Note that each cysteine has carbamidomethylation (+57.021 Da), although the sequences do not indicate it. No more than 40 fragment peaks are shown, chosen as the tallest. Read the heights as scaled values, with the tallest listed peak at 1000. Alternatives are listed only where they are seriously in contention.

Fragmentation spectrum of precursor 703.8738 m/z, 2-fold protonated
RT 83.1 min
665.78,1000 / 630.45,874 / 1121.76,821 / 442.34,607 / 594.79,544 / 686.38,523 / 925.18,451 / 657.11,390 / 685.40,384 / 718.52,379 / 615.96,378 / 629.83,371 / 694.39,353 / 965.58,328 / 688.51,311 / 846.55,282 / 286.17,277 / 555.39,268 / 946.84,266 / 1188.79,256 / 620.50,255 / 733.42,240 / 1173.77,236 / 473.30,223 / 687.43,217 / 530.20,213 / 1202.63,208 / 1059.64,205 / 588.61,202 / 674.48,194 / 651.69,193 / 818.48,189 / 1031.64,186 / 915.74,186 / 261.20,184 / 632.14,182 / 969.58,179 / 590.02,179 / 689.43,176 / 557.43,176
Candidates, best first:
1. DLFANGAYLRPVA (prob. 0.99)
PTMs: none; Calculated monoisotopic mass: 1405.7354 Da; Mass error: -1.7 ppm; Cleavages seen: 7 of 12; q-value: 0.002; Source protein: Branched-chain-amino-acid aminotransferase (ilvE, Q1D827); Protein positions: 98-110; Measured neutral mass: 1405.733 Da; Cleavage: one end was not made by the enzyme
Ion assignments: y3 = 286.17, y4 = 442.34, y5 = 555.39, y6 = 718.52, y8 = 846.55, y10 = 1031.64, y11++ = 590.02, b7 = 689.43, b9 = 965.58, b10 = 1121.76, precursor-H2O++ = 694.39

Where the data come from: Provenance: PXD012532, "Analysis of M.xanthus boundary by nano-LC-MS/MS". The sample was sourced from Myxococcus xanthus DK 1622. Conditions of this sample: strain: DK1622; material: colony cells from interaction zone; medium: CTT agar (1.5%); pairing: wild type with wild type (non-boundary); genotype: wild type. Digestion of the proteins employed trypsin. The instrument in this experiment was LTQ Orbitrap Velos; ions were fragmented by CID. Fragment masses are of low resolution, good to about 0.5 m/z.